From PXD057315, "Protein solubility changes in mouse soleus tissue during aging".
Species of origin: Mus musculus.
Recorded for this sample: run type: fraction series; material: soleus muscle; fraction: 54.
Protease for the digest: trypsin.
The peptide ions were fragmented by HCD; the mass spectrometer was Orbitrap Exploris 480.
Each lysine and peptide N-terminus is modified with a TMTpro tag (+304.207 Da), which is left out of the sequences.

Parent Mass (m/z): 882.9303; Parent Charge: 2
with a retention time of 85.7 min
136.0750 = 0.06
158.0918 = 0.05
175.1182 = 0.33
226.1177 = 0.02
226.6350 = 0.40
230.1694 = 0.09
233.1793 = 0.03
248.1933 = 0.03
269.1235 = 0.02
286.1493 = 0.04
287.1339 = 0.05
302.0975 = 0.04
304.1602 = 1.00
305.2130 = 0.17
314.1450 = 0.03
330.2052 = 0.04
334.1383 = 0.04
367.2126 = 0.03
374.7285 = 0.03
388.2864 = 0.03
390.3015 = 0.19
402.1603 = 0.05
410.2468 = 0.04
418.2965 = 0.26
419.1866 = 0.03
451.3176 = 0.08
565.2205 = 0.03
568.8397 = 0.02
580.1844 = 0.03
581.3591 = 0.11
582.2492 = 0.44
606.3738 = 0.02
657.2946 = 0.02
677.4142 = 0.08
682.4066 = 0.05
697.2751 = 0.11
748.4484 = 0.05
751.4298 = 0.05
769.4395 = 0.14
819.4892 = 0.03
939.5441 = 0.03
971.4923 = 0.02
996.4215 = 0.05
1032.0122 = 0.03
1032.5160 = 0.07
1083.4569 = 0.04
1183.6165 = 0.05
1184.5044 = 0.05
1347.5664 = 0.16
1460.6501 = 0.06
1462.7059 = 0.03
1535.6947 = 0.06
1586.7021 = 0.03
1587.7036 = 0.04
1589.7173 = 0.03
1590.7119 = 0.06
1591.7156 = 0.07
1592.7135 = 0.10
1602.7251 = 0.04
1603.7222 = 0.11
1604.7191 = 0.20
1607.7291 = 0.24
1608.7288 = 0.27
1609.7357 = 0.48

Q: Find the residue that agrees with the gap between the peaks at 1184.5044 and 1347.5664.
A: The observed gap, 163.0620, agrees with the residue mass of tyrosine (Y), 163.0633.

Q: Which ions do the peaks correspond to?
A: 175.1182 [y1 +R], 304.1602 [y2 +E], 419.1866 [y3 +D], 582.2492 [y4 +Y], 697.2751 [y5 +D], 996.4215 [y8 +IGE], 1083.4569 [y9 +S], 1184.5044 [y10 +T], 1347.5664 [y11 +Y], 418.2965 [b1 +I], 581.3591 [b2 +Y], 682.4066 [b3 +T], 769.4395 [b4 +S], 939.5441 [b6 +IG], 1183.6165 [b8 +ED], 158.0918 [y1-NH3], 286.1493 [y2-H2O], 287.1339 [y2-NH3], 402.1603 [y3-NH3], 565.2205 [y4-NH3], 751.4298 [b4-H2O], 390.3015 [a1], 302.0975 [internal GED], 136.0750 [imm Y], 305.2130 [intact tag]

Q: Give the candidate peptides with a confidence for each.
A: IYTSIGEDYDER, near certain

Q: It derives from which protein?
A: Prohibitin 1 (Phb1, P67778), residues 106 to 117.

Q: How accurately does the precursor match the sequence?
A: The error is -4.4 ppm relative to the theoretical m/z of 882.9342.

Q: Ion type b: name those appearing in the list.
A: b1, b2, b3, b4, b6 and b8.